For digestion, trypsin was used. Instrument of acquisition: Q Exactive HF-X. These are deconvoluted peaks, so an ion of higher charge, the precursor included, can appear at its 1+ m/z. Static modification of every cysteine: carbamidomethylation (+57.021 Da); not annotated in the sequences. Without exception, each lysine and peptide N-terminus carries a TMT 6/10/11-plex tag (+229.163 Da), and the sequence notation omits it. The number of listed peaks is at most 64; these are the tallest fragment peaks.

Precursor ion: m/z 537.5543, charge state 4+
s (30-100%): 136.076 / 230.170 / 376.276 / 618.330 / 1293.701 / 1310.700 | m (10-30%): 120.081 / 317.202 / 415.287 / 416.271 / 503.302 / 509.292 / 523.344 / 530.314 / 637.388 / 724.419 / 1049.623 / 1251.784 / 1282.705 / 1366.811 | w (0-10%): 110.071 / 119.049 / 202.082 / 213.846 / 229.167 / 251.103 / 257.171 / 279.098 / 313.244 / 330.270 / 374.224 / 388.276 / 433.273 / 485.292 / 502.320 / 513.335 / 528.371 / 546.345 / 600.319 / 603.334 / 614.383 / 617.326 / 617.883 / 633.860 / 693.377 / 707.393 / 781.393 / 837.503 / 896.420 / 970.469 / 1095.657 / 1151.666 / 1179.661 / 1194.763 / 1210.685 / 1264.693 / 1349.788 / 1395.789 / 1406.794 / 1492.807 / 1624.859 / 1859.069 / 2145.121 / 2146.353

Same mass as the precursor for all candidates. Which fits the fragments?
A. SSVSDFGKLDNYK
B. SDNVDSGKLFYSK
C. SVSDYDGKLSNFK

It is C, SVSDYDGKLSNFK.

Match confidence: secure
Assignments: 618.33 b(4), 136.08 Imm-Y, 230.17 whole tag, 376.28 y(1), 1310.70 b(8), 523.34 y(2), 1282.71 a(8), 1251.78 y(7), 637.39 y(3), 724.42 y(4), 530.31 DGK internal, 416.27 b(2), 1366.81 y(8), 415.29 GK internal, 120.08 Imm-F, 317.20 b(1), 503.30 b(3), 1349.79 y(8)-17, 279.10 DY internal, 707.39 y(4)-17, 896.42 b(6), 251.10 DY-28 internal, 781.39 b(5), 485.29 b(3)-18, 617.88 y(7)-17^2, 388.28 a(2), 600.32 b(4)-18, 837.50 y(5), 1624.86 b(11), 1194.76 y(6), 693.38 YDGK internal, 1492.81 b(10)-18, 528.37 GKL internal, 202.08 SN internal